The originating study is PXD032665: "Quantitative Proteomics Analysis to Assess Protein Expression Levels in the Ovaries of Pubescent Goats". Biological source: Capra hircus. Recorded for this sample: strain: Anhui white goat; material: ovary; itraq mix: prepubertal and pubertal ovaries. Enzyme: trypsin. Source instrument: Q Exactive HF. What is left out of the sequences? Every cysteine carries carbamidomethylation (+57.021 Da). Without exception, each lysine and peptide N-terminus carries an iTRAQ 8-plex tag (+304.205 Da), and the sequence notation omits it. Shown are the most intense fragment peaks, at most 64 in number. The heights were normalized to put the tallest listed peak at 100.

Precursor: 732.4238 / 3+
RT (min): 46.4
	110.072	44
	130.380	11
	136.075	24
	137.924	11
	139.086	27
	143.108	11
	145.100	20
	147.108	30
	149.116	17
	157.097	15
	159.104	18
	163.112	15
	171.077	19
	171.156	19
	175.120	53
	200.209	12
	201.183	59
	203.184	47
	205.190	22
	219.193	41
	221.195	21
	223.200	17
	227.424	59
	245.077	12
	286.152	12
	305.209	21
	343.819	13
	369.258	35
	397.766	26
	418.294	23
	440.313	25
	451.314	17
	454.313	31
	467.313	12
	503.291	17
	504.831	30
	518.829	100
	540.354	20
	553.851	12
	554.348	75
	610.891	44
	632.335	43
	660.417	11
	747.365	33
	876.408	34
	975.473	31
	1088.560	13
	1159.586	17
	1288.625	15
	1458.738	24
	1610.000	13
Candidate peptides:
* KGLEAIVEDEVTQR: fairly high
Molecular formula: C81[13C]14H163N25[15N]2O31; Bonds covered: 11 of 13; Observed mass: 2194.250 Da; Residues the ladder does not order: V11-Q13
Marked peaks:
175.120: y1
503.291: y4
632.335: y5
747.365: y6
876.408: y7
975.473: y8
1088.560: y9
1159.586: y10
1288.625: y11
1458.738: y13
369.258: b1++
397.766: b2++
454.313: b3++
518.829: b4++
554.348: b5++
610.891: b6++
660.417: b7++
286.152: y2-NH3
245.077: int(ED)
305.209: whole tag